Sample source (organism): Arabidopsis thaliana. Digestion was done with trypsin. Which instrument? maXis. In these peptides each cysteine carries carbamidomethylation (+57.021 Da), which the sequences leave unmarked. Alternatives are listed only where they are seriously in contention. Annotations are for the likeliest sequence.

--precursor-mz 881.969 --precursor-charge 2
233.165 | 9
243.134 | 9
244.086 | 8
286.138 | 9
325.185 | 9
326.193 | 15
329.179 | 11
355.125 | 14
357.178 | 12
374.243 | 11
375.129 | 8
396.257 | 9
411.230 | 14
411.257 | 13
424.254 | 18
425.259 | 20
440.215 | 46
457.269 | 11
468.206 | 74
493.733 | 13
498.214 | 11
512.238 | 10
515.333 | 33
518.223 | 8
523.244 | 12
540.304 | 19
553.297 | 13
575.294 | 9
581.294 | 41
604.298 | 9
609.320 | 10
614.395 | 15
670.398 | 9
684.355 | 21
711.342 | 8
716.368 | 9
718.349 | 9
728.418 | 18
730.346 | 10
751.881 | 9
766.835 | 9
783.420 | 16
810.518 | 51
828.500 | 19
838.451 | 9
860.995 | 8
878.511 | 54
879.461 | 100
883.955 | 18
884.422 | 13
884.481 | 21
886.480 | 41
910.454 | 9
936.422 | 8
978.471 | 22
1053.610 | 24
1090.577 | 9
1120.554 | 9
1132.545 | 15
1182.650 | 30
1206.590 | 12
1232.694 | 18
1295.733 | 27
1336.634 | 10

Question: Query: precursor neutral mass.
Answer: The expression (m/z − 1.00728) × 2 evaluates to 1761.923 Da.

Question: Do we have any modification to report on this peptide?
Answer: Yes, specifically cyclisation to pyroglutamate on the N-terminus.

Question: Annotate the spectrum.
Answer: 325.19 -> int(QPV) | 355.13 -> b(3) | 357.18 -> int(ENL) | 424.25 -> int(QPVV) | 440.22 -> a(4) | 468.21 -> b(4) | 515.33 -> y(4) | 553.30 -> a(5) | 581.29 -> b(5) | 614.40 -> y(5) | 810.52 -> y(7) | 1053.61 -> y(9) | 1182.65 -> y(10) | 1295.73 -> y(11)

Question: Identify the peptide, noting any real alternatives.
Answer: (-17.03)-QENLIEDQPVVNLLR
Est. probability: 99%
Alternatives: none

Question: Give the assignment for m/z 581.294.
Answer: The ion b(5) accounts for m/z 581.294: the first 5 residues (QENLI), charge 1+.